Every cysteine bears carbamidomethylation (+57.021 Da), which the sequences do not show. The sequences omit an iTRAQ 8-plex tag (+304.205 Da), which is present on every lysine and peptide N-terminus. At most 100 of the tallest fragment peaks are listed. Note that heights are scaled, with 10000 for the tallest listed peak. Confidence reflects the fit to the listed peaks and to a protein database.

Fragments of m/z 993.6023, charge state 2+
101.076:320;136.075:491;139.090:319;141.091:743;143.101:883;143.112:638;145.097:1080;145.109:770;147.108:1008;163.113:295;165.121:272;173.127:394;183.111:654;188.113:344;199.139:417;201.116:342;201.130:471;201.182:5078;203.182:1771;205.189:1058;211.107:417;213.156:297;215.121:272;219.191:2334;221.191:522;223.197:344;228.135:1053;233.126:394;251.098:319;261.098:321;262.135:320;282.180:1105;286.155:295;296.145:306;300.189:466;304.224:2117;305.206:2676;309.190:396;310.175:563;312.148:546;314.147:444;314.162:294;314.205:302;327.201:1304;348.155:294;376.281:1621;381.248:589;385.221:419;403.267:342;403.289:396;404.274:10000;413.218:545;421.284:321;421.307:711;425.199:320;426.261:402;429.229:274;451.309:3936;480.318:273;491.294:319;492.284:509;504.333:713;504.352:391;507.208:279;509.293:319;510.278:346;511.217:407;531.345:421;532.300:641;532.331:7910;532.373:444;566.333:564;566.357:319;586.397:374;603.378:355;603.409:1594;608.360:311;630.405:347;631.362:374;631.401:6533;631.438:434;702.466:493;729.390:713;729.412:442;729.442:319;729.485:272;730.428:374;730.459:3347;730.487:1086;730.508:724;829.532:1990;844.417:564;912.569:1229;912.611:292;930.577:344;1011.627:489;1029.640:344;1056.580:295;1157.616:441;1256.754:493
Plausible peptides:
* VQVVVTVLDYDK - high
Mods: only the fixed ones
Chemical formula: C77[13C]14H152N20[15N]2O26
Intensity explained: 51%
Bonds covered: 11 of 11
Neutral mass: 1985.190 Da
Stretches of unproven order: none
Peak labels: immonium Y = 136.075, int. VVT = 300.189, intact tag = 305.206, int. TVL = 314.205, int. QVV = 327.201, a1 = 376.281, b1 = 404.274, int. TVLD = 429.229, y1 = 451.309, a2 = 504.333, b2 = 532.331, y2 = 566.333, a3 = 603.409, b3 = 631.401, y3 = 729.412, b4 = 730.459, b5 = 829.532, y4 = 844.417, b6-18 = 912.569, b6 = 930.577, b7-18 = 1011.627, b7 = 1029.640, y6 = 1056.580, y7 = 1157.616

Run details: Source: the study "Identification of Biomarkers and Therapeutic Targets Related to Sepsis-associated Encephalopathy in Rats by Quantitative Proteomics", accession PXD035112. This one is from Rattus norvegicus. For digestion, trypsin was used. Instrument = TripleTOF 5600.